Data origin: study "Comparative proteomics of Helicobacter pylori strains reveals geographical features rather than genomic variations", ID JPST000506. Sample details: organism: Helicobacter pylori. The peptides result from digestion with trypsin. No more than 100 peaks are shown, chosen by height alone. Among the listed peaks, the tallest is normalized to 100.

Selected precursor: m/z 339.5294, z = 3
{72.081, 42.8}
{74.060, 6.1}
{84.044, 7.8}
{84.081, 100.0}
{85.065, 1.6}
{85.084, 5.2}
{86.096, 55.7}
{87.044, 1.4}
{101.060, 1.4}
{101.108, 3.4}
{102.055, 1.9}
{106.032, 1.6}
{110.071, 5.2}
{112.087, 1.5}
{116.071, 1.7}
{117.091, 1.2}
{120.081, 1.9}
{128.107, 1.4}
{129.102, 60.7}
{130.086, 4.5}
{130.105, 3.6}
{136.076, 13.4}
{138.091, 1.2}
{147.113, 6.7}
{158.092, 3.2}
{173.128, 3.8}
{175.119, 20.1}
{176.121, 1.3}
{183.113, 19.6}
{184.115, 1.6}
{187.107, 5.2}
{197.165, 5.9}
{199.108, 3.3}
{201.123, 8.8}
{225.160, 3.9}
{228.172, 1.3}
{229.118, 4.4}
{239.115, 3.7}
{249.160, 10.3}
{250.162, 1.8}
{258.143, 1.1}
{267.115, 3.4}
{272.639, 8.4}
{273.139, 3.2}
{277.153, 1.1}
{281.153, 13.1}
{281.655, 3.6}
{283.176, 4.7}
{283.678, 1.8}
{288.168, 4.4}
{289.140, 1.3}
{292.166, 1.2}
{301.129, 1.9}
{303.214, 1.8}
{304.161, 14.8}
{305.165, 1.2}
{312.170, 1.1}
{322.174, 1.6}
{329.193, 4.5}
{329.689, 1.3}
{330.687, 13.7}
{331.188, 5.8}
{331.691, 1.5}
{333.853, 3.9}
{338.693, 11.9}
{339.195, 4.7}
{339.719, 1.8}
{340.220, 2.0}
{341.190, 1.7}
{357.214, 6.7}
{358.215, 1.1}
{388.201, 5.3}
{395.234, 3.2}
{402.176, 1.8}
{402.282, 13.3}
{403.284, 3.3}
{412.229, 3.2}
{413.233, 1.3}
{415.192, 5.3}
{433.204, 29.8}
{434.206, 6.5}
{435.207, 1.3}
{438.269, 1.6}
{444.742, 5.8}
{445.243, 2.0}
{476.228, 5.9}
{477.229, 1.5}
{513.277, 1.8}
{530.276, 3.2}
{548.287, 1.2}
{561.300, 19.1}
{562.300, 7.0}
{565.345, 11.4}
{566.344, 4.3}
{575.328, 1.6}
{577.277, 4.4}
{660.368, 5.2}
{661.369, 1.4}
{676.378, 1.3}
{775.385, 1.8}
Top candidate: KLDVKEER
Estimated confidence: 0.99
Mass error: +0.2 ppm
Matched intensity: 60%
Bond coverage: 7 of 7
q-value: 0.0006
Residues the ladder does not order: none
Peak labels:
ion	m/z
immonium V	72.081
immonium E-H2O	84.044
immonium K-NH3	84.081
immonium K-NH3 M+1	85.084
immonium L/I	86.096
a1	101.108
immonium E	102.055
immonium R-NH3	112.087
y1-NH3	158.092
y1	175.119
y1 M+1	176.121
int LD-CO	201.123
b2-NH3	225.160
int VK	228.172
int LD	229.118
int KE	258.143
y4-NH3++	272.639
y4-NH3++ M+1	273.139
y4++	281.153
y4++ M+1	281.655
y2	304.161
y2 M+1	305.165
y5-NH3++	322.174
y5++	330.687
y5++ M+1	331.188
y5++ M+2	331.691
prec-NH3+++	333.853
b3	357.214
b3 M+1	358.215
y6++	388.201
y3-H2O	415.192
y3	433.204
y3 M+1	434.206
y3 M+2	435.207
b4-H2O	438.269
y7++	444.742
y7++ M+1	445.243
y4	561.300
y4 M+1	562.300
y5	660.368
y5 M+1	661.369